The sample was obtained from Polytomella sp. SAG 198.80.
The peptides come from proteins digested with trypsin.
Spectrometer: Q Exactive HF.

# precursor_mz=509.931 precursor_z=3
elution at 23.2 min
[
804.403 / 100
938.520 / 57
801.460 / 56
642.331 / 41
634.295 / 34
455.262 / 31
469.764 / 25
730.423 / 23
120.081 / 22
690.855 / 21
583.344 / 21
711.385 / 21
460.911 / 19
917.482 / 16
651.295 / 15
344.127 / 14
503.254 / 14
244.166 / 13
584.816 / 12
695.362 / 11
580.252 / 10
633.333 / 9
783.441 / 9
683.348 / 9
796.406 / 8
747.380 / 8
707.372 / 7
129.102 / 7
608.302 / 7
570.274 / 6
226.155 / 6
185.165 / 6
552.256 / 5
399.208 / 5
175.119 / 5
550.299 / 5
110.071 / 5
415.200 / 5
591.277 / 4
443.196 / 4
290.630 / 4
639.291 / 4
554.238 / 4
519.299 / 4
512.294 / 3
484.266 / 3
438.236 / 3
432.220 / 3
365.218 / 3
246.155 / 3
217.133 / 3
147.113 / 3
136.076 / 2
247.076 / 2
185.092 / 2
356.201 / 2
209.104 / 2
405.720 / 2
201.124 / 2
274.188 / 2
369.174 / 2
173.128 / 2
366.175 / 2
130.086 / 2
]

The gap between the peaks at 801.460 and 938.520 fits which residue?
A difference of 137.060 is observed; it matches histidine (H), residue mass 137.059.

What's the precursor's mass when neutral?
1526.771 Da; that is (m/z − 1.00728) times 3.

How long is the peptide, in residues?
Residues: 13.

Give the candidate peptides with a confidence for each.
FPDMVHAFKPNPK
Reliability: almost certain, 99%

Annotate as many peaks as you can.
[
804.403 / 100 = ?
938.520 / 57 = y8
801.460 / 56 = y7
642.331 / 41 = y11++
634.295 / 34 = b11-NH3++
455.262 / 31 = y4
469.764 / 25 = y8++
730.423 / 23 = y6
120.081 / 22 = F immonium
690.855 / 21 = y12++
583.344 / 21 = ?
711.385 / 21 = ?
460.911 / 19 = ?
917.482 / 16 = ?
651.295 / 15 = internal PDMVHA
344.127 / 14 = internal PDM
503.254 / 14 = ?
244.166 / 13 = y2
584.816 / 12 = y10++
695.362 / 11 = ?
580.252 / 10 = internal PDMVH
633.333 / 9 = y11-H2O++
783.441 / 9 = ?
683.348 / 9 = ?
796.406 / 8 = ?
747.380 / 8 = ?
707.372 / 7 = ?
129.102 / 7 = y1-H2O
608.302 / 7 = ?
570.274 / 6 = ?
226.155 / 6 = y2-H2O
185.165 / 6 = ?
552.256 / 5 = ?
399.208 / 5 = ?
175.119 / 5 = ?
550.299 / 5 = ?
110.071 / 5 = H immonium
415.200 / 5 = ?
591.277 / 4 = ?
443.196 / 4 = internal PDMV
290.630 / 4 = ?
639.291 / 4 = ?
554.238 / 4 = ?
519.299 / 4 = y9++
512.294 / 3 = ?
484.266 / 3 = internal HAFK
438.236 / 3 = y4-NH3
432.220 / 3 = ?
365.218 / 3 = ?
246.155 / 3 = ?
217.133 / 3 = a2
147.113 / 3 = y1
136.076 / 2 = ?
247.076 / 2 = internal DM
185.092 / 2 = ?
356.201 / 2 = ?
209.104 / 2 = internal HA
405.720 / 2 = ?
201.124 / 2 = ?
274.188 / 2 = ?
369.174 / 2 = ?
173.128 / 2 = ?
366.175 / 2 = ?
130.086 / 2 = y1-NH3
]

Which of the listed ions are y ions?
y1, y2, y4, y6, y7, y8, y9, y10, y11 and y12.

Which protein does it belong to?
catalase (PPAR00522_LOCUS17514, A0A7S0VC05, Polytomella parva), residues 38 to 50.